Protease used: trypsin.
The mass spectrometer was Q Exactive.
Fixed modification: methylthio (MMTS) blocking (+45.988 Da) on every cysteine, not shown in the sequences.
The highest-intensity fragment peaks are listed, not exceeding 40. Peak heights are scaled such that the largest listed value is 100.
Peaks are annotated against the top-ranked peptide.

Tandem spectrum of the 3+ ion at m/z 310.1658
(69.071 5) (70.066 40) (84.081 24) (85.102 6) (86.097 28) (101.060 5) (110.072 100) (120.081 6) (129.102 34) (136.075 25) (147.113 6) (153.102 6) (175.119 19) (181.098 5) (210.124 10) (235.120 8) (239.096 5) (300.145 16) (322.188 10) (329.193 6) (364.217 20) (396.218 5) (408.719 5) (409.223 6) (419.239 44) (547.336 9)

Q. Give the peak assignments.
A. immonium P at 70.066; immonium K-NH3 at 84.081; immonium H at 110.072; immonium F at 120.081; y1 at 175.119; y3++ at 210.124; b2 at 235.120; y2 at 322.188; y6-CH4SO++ at 364.217; y6++ at 396.218; y3 at 419.239; y4 at 547.336

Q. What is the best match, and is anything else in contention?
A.
1) HPM[Oxidation]KPFR, 0.99

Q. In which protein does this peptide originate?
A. Probable histone deacetylase HOS2 (HOS2, P53096), residues 45 to 51.

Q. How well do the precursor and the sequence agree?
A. Calculated m/z 310.1656 implies an error of +0.7 ppm.

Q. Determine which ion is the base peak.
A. m/z 110.072 represents immonium H, namely the immonium ion of histidine.